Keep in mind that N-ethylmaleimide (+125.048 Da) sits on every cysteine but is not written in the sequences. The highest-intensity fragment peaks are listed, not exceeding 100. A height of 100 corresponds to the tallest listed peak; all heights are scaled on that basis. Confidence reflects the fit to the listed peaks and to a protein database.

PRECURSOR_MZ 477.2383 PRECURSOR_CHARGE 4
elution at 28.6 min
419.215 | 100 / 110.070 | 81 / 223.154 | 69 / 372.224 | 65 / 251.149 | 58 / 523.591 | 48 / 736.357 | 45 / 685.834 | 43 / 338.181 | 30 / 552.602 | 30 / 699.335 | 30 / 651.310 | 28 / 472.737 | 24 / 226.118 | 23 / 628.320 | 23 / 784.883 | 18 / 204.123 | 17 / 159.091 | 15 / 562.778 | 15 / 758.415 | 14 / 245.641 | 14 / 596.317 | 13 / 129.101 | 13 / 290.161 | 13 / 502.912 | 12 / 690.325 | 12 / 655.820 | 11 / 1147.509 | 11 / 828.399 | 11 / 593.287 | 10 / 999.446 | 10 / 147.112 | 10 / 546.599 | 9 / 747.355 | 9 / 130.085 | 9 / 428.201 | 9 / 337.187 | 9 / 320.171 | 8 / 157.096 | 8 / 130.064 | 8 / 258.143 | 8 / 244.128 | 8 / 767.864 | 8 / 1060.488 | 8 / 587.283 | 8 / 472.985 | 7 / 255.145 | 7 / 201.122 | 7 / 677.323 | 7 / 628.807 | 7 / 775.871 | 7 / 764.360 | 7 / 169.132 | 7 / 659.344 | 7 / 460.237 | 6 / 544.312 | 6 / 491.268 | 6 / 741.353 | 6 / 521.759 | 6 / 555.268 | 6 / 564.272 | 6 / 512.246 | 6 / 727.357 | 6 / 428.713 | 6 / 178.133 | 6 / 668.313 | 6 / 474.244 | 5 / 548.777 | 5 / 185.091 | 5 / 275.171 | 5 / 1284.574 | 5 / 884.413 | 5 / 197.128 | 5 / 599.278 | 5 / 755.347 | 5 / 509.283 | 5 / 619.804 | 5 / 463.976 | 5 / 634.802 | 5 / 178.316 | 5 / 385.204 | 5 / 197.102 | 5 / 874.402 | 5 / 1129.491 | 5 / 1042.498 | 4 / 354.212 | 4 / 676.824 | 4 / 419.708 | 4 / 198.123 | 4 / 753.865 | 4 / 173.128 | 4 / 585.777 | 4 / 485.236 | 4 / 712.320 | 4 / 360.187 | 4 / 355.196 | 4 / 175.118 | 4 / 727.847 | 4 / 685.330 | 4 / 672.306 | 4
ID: HISPTDGRPYWSHPQK (99%)
Mods: none; Share of listed intensity explained: 74%; Bond coverage: 12 of 15; Measured neutral mass: 1904.924 Da; Residues whose order the peaks leave open: H1-I2, G7-R8, P9-Y10
Fragment ions: 110.07 (immonium H); 129.10 (y1-H2O); 130.09 (y1-NH3); 147.11 (y1); 157.10 (internal SP-CO); 159.09 (immonium W); 173.13 (internal IS-CO); 185.09 (internal SP); 198.12 (internal PQ-CO); 201.12 (internal IS); 223.15 (a2); 226.12 (internal PQ); 251.15 (b2); 255.15 (y4++); 258.14 (y2-NH3); 275.17 (y2); 320.17 (b3-H2O); 338.18 (b3); 354.21 (y3-H2O); 355.20 (y3-NH3); 372.22 (y3); 419.22 (y10+++); 472.74 (p-H2O++++); 472.99 (p-NH3++++); 474.24 (internal GRPY); 509.28 (y4); 512.25 (b13+++); 521.76 (y8++); 523.59 (y13+++); 552.60 (y14+++); 562.78 (b10++); 587.28 (b15+++); 596.32 (y5); 619.80 (y10-NH3++); 628.32 (y10++); 651.31 (b6); 655.82 (b11++); 676.82 (y11-H2O++); 677.32 (y11-NH3++); 685.83 (y11++); 690.33 (b7-H2O); 699.34 (b12++); 727.36 (y12-H2O++); 727.85 (y12-NH3++); 736.36 (y12++); 767.86 (b13++); 775.87 (y13-H2O++); 784.88 (y13++); 828.40 (y14++)

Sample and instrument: Organisms in this study: Yarrowia lipolytica and Rhodotorula toruloides. Sample details: strain: IFO0880; material: cells; method: label-free data-dependent acquisition, Orbitrap Fusion Lumos. The protease here was trypsin. Fragmentation: HCD.